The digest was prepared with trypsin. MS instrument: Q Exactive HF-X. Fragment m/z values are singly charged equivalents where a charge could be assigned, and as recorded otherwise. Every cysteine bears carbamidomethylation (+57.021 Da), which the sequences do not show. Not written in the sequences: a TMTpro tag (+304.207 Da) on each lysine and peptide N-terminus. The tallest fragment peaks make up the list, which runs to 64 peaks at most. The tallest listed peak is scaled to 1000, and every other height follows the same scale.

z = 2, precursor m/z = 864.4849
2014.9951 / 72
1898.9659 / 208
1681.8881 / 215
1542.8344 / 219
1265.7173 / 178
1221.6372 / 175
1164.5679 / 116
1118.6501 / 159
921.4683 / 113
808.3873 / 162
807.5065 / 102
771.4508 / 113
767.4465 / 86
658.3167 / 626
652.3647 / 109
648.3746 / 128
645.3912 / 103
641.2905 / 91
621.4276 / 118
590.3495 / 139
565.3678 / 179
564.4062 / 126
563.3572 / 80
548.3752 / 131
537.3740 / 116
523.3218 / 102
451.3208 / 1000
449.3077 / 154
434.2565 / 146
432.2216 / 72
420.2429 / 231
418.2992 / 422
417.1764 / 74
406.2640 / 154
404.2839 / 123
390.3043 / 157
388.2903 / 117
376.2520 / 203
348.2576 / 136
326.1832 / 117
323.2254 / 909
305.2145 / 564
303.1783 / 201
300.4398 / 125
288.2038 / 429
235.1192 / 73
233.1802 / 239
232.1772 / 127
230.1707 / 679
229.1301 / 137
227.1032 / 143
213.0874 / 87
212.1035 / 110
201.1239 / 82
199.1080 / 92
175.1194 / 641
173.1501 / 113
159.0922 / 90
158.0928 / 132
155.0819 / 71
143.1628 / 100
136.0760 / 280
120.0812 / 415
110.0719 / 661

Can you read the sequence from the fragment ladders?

The precursor sits at m/z 864.4849 with charge 2+, so the neutral mass is 1726.955 Da.

From a start of water plus a proton (19.018), the y ions read from the C-terminal end:
y1 451.3208: +432.3030 = K(+304.21)
y2 564.4062: +113.0854 = L/I
y3 621.4276: +57.0214 = G
y4 807.5065: +186.0789 = W
Final y -> MH+: 920.46 = an open gap

The b ladder begins at 1.007 (a proton) and is read from the N-terminus:
b1 434.2565: +433.2492 = E with the terminal +304.21
b ion 808.3873: +374.1308 = an open gap
b ion 921.4683: +113.0810 = L/I
b ion 1164.5679: +243.0996 = tentatively D + Q, or E + N, or G + W, order unknown
Last b ion to whole peptide (MH+, less water): 545.38 = tentatively K(+304.21) + L/I, order unknown

These steps get as far as E[gap 374.1308]LWGLK, leaving the gaps open. Any L could be I.

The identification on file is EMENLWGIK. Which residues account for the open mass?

374.1308: MEN, 374.126 by calculation
Calculated mass 1726.957 Da; observed 1726.955 Da.

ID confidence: near certain
Peak assignments:
- 159.0922: imm. W
- 305.2145: cleaved tag
- 406.2640: a1
- 434.2565: b1
- 451.3208: y1
- 564.4062: y2
- 621.4276: y3
- 807.5065: y4
- 808.3873: b4
- 921.4683: b5
- 1164.5679: b7